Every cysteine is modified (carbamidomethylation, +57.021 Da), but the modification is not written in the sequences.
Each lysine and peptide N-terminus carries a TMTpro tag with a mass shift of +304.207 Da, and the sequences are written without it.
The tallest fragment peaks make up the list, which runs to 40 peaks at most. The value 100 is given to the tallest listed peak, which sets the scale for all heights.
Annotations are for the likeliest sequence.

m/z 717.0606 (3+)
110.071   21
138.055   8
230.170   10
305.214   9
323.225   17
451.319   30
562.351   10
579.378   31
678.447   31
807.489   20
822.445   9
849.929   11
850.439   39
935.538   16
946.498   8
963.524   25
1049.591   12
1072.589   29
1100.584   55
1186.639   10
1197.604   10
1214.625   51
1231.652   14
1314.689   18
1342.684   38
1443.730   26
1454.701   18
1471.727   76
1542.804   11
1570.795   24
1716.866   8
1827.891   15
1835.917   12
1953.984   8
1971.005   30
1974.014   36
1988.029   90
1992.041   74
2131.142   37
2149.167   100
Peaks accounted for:
451.32  y1 +K
579.38  y2 +Q
678.45  y3 +V
807.49  y4 +E
1049.59  y6 +NQ
1186.64  y7 +H
850.44  b4
963.52  b5 +L
1100.58  b6 +H
1214.63  b7 +N
1342.68  b8 +Q
1471.73  b9 +E
1570.80  b10 +V
849.93  b11 2+ +Q
562.35  y2-NH3
946.50  b5-NH3
1197.60  b7-NH3
1454.70  b9-NH3
822.45  a4
1072.59  a6
1314.69  a8
1443.73  a9
1542.80  a10
2149.17  precursor
110.07  Imm-H
305.21  intact tag
Leading candidate: RMEELHNQEVQK
Certainty: very high, 99%
Other contenders: n/a
Molecular formula: C79[13C]14H155N23[15N]4O28S
Monoisotopic mass: 2148.1607 Da
Precursor mass error: -0.3 ppm
Cleavages seen: 8 of 11
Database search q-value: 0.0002
Order not fixed by the main ion series: R1-E4

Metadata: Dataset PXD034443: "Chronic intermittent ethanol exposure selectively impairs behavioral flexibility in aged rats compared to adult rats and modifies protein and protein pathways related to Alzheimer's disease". The sample is from Rattus norvegicus. Recorded for this sample: material: hippocampus; time: aged (70 weeks old at start); tmt mix: ethanol gavage and water gavage rats; fraction: 20. The protein sample was treated with trypsin for digestion. Instrument of acquisition: Q Exactive HF.